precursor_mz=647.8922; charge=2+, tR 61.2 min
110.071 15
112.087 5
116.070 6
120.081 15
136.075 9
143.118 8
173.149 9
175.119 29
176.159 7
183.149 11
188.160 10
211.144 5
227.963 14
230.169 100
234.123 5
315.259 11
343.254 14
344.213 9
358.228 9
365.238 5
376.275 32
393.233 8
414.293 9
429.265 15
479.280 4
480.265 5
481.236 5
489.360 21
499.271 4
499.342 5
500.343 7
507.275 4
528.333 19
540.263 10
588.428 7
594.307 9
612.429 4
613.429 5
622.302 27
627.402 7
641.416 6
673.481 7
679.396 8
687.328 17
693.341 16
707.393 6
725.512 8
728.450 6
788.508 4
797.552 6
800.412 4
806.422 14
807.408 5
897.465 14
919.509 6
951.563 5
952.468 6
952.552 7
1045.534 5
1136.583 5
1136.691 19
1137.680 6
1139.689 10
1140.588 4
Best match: (+229.16)-NYDAILK(+229.16) [very high, 99%]
Calculated mass: 1293.7698 Da
Error: +0.0 ppm
Intensity explained: 38%
Bonds covered: 6 of 6
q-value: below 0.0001
Order not shown by the fragments: none
Ion assignments: 136.075 [imm(Y)], 230.169 [whole tag], 344.213 [b1], 376.275 [y1], 479.280 [a2], 489.360 [y2], 507.275 [b2], 594.307 [a3], 622.302 [b3], 673.481 [y4], 693.341 [b4], 788.508 [y5], 806.422 [b5], 919.509 [b6], 951.563 [y6]

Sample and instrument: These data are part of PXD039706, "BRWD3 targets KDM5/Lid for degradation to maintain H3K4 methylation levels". Sampled organism(s): Drosophila melanogaster. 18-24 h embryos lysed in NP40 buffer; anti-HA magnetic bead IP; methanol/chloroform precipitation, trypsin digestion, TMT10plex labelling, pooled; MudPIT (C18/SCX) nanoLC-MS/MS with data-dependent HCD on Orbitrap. Conditions of this sample: material: embryos; time: 18-24 h after egg laying; extract: anti-HA immunoprecipitation; mixed conditions: BRWD3-HA IP and Oregon-R control IP, 3 replicates each. Proteolytic enzyme: trypsin. The peptide ions were fragmented by HCD; the mass spectrometer was Orbitrap Fusion.